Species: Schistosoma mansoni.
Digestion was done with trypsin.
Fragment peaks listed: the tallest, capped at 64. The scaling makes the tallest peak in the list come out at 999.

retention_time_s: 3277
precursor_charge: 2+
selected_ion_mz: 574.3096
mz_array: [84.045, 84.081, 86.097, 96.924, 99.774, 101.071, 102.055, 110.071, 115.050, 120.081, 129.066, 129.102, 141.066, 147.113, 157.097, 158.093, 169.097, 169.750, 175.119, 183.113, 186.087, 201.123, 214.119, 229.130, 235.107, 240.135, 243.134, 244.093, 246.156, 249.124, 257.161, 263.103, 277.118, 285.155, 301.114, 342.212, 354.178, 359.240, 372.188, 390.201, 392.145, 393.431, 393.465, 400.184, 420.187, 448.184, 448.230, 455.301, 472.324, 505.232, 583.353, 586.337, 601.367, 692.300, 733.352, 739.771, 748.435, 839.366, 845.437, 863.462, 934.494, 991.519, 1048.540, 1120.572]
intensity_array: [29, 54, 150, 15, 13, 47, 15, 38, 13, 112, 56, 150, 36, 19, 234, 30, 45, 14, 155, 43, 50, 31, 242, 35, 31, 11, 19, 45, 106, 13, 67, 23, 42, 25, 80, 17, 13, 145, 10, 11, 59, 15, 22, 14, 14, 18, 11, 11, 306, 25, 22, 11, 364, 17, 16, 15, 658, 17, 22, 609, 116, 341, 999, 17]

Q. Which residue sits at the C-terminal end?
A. R, arginine.

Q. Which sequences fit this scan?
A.
- VGGADFEILAR: 99%

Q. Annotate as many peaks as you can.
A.
  1048.540 y10+
  748.435 y6+
  863.462 y7+
  601.367 y5+
  991.519 y9+
  472.324 y4+
  214.119 b3+
  157.097 b2+
  175.119 y1+
  129.102 a2+
  86.097 imm. L/I
  359.240 y3+
  934.494 y8+
  120.081 imm. F
  246.156 y2+
  301.114 internal GGAD
  257.161 a4+
  392.145 internal DFE
  129.066 internal GA
  186.087 internal GGA
  101.071 internal GA-CO
  244.093 internal GAD
  277.118 internal FE
  229.130 y2-NH3+
  235.107 internal DF-CO
  158.093 y1-NH3+
  84.045 imm. E-H2O
  505.232 internal DFEI
  285.155 b4+
  263.103 internal DF
  583.353 y5-H2O+
  243.134 internal EI
  342.212 y3-NH3+
  102.055 imm. E
  400.184 b5+
  249.124 internal FE-CO
  115.050 internal GG
  455.301 y4-NH3+
  390.201 internal FEI
  372.188 a5+

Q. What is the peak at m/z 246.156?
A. The peak at m/z 246.156 belongs to y2+, i.e. the last 2 residues (AR), charge 1+.

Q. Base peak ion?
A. The ion observed at m/z 1048.540 is y10+. It represents the last 10 residues (GGADFEILAR), charge 1+.